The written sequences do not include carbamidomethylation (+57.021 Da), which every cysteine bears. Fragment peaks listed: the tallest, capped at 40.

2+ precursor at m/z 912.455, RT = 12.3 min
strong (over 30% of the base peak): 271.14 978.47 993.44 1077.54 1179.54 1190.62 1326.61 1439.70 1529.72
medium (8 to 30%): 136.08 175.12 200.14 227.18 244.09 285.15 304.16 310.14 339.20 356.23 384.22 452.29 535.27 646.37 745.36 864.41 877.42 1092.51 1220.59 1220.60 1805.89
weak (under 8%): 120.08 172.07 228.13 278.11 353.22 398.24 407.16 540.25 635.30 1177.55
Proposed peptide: YNENLLVTGAVDCSLR [very strong]
PTMs: only the fixed ones | Formula: C77H126N22O27S | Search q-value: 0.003 | Residues the ladder does not order: Y1-N2, N4-L5, G9-D12, C13-L15
Assignments: y9 (978.47), y10 (1077.54), y11 (1190.62), y1 (175.12), y8 (877.42), y4 (535.27), Imm-Y (136.08), internal GAV (228.13), b2 (278.11), b3 (407.16)
Probably mixed in: VGNILFSVETQTTEER/2 at m/z 911.96, with b3 (271.14), y2 (304.16), b4 (384.22), y5 (635.30), y7 (864.41), y8 (993.44), y9 (1092.51), y10 (1179.54), y11 (1326.61), y12 (1439.70)

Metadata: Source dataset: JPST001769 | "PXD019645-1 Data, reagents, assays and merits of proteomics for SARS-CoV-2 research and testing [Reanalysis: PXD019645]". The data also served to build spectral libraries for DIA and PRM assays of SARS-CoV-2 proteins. The protein sample was treated with trypsin for digestion. The mass spectrometer used for acquisition was Orbitrap Fusion Lumos.